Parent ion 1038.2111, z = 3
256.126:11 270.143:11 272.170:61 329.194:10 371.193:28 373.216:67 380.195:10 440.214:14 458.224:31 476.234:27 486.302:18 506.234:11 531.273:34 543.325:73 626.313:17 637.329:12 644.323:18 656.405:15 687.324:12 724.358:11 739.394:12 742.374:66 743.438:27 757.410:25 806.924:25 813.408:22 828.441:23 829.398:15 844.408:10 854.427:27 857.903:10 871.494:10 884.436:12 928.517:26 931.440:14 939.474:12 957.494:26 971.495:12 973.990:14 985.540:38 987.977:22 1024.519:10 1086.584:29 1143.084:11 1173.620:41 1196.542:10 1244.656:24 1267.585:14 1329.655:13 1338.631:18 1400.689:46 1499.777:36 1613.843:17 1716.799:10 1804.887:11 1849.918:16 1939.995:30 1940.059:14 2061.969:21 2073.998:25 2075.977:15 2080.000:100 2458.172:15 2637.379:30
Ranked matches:
#1 SLSTSPALAESADVAVLQQASTGGQSLGLTPR, secure, 99%
Molecular formula: C131H222N38O49 | Error: +2.1 ppm | Intensity explained: 62% | Bond coverage: 21 of 31 | Residues the ladder does not order: S1-L2, S3-S5, P6-A7, S11-V14, L17-Q19, P31-R32
Peak annotations: 272.170 y2, 373.216 y3, 486.302 y4, 543.325 y5, 656.405 y6, 743.438 y7, 871.494 y8, 928.517 y9, 985.540 y10, 1086.584 y11, 1173.620 y12, 1244.656 y13, 1613.843 y16, 1143.084 y23^2, 2637.379 y27, 971.495 y30^3, 476.234 b5, 644.323 b7, 757.410 b8, 828.441 b9, 957.494 b10, 1329.655 b14, 1400.689 b15, 1499.777 b16, 1939.995 b20, 742.374 y15-17^2, 270.143 b3-18, 371.193 b4-18, 458.224 b5-18, 626.313 b7-18, 739.394 b8-18, 939.474 b10-18, 256.126 int. SPA

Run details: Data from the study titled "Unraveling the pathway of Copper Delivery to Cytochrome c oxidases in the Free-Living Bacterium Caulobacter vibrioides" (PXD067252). This sample is of Caulobacter vibrioides NA1000 origin. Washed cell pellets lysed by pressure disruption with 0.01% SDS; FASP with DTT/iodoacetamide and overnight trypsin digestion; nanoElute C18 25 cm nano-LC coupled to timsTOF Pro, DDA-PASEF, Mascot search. Sample conditions: strain: NA1000; material: whole cells. Protein digestion was performed with trypsin. The spectra were recorded on timsTOF Pro.